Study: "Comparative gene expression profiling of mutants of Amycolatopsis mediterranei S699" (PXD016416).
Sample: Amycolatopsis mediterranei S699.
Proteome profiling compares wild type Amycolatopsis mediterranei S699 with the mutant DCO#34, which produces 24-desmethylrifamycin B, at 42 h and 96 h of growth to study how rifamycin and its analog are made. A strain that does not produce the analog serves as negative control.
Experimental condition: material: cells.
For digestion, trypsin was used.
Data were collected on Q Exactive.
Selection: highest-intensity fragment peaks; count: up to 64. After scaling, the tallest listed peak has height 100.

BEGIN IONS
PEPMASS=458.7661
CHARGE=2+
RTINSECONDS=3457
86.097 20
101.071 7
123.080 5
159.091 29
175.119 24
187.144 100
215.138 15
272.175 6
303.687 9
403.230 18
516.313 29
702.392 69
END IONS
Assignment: TLWLLDR
P(correct): 99%
Close rivals: none
Mods: none | Theoretical neutral mass: 915.5178 Da | Error: -0.2 ppm | From protein: 6-phosphogluconolactonase (pgl, A0A9R0U877) | Order not shown by the fragments: T1-L2, L5-D6
Fragment annotation: 187.144 a2 | 702.392 y5 | 159.091 imm(W) | 516.313 y4 | 175.119 y1 | 86.097 imm(L/I) | 403.230 y3 | 215.138 b2